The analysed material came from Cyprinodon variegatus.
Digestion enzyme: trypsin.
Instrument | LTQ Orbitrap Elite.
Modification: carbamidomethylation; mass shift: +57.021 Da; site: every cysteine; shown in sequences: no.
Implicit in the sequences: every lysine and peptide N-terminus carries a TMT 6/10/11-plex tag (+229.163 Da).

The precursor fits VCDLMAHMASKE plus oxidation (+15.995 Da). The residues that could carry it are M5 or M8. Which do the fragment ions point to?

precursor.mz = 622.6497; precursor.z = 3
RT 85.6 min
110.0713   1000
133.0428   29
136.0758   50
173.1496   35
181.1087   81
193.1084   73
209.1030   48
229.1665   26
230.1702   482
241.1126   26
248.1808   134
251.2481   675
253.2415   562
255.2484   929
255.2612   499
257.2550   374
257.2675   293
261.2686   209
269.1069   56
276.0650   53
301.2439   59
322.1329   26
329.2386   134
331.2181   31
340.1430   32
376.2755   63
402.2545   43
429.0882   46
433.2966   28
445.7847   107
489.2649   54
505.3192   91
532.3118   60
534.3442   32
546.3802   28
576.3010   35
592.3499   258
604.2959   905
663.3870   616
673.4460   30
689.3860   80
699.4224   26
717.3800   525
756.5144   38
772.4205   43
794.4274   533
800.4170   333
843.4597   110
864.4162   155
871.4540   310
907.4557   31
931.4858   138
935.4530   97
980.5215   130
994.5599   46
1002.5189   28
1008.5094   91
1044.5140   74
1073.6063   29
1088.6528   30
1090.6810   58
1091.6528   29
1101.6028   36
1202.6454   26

It is M5, and not M8, that fits y5 at 794.4274, b5 at 864.4162 and y6 at 931.4858. M5 is the site: VCDLM[+15.9949]AHMASKE.

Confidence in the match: very strong, 99%
Ions assigned:
110.0713: imm(H)
133.0428: imm(C(cam))
181.1087: int. AH-CO
209.1030: int. AH
230.1702: cleaved tag
241.1126: int. HM-CO
269.1069: int. HM
276.0650: int. CD
301.2439: a1
329.2386: b1
340.1430: int. AHM
489.2649: b2
505.3192: y2
576.3010: a3
592.3499: y3
604.2959: b3
663.3870: y4
689.3860: a4
717.3800: b4
794.4274: y5
800.4170: b5-CH4SO
864.4162: b5
871.4540: b6-CH4SO
907.4557: a6
931.4858: y6
935.4530: b6
1002.5189: y7
1008.5094: b7-CH4SO